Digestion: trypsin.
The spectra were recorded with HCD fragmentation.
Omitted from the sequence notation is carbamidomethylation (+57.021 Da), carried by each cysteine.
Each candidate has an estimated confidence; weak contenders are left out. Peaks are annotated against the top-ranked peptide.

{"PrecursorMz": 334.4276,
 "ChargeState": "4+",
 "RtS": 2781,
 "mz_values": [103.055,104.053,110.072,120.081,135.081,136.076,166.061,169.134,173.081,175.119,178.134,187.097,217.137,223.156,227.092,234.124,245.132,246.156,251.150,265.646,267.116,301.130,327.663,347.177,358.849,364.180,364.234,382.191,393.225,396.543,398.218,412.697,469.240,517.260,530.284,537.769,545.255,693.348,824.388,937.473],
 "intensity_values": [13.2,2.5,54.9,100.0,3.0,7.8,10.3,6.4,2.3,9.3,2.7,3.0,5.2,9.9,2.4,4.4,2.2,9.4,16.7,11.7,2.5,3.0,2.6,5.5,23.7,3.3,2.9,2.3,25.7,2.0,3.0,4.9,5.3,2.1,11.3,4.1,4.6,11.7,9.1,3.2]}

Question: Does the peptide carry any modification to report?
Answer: None to report.

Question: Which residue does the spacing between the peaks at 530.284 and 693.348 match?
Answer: The gap comes to 163.064. The residue that fits is tyrosine (Y), residue mass 163.063.

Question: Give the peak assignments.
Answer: {"175.12": "y1 +R", "246.16": "y2 +A", "393.23": "y3 +F", "530.28": "y4 +H", "265.65": "y4++", "693.35": "y5 +Y", "347.18": "y5++", "824.39": "y6 +M", "412.70": "y6++", "937.47": "y7 +L", "469.24": "y7++", "537.77": "y8++ +H", "358.85": "y8+++", "396.54": "y9+++ +I", "398.22": "b3 +FIH", "217.14": "int. LM-CO", "223.16": "int. IH-CO", "245.13": "int. LM", "251.15": "int. IH", "301.13": "int. YH", "364.23": "int. IHL", "382.19": "int. HLM", "545.26": "int. HLMY", "104.05": "immonium M", "110.07": "immonium H", "120.08": "immonium F", "136.08": "immonium Y"}

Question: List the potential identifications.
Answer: {"FIHLMYHFAR": "very high, 99%"}

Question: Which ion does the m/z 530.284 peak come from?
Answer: Assignment for m/z 530.284: y4, i.e. the last 4 residues (HFAR), charge 1+.

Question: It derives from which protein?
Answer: HAUS augmin-like complex subunit 6 (HAUS6, Q7Z4H7), residues 124 to 133.

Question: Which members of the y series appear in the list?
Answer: y1, y2, y3, y4, y5, y6, y7, y8 and y9.